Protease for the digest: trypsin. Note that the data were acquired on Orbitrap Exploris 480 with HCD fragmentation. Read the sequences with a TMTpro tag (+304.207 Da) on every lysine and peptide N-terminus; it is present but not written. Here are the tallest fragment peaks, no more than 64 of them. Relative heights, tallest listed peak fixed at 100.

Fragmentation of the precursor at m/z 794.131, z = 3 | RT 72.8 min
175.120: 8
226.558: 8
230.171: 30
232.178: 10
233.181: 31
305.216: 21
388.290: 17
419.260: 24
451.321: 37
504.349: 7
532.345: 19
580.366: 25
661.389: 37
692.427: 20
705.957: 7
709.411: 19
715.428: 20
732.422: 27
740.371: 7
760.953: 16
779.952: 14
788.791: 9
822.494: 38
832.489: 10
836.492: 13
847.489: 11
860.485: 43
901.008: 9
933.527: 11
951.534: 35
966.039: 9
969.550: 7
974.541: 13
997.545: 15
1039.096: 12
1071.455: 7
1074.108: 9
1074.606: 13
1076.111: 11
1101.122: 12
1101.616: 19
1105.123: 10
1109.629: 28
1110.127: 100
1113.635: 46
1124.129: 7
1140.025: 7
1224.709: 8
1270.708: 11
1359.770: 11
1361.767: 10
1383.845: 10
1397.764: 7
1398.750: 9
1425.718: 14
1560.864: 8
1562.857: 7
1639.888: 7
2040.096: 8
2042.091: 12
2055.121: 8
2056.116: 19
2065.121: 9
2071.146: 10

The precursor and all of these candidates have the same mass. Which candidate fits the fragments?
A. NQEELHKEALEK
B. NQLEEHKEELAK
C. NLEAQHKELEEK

C, which is NLEAQHKELEEK.

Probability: 0.99
Peaks accounted for: 305.216 -> whole tag, 419.260 -> b1, 451.321 -> y1, 504.349 -> a2, 532.345 -> b2, 580.366 -> y2, 661.389 -> b3, 692.427 -> y6^2+, 709.411 -> y3, 715.428 -> b7^2+, 732.422 -> b4, 760.953 -> y7^2+, 779.952 -> b8^2+, 822.494 -> y4, 832.489 -> a5, 836.492 -> b9^2+, 860.485 -> b5, 901.008 -> b10^2+, 933.527 -> y5-H2O, 951.534 -> y5, 969.550 -> a6, 997.545 -> b6, 1383.845 -> y6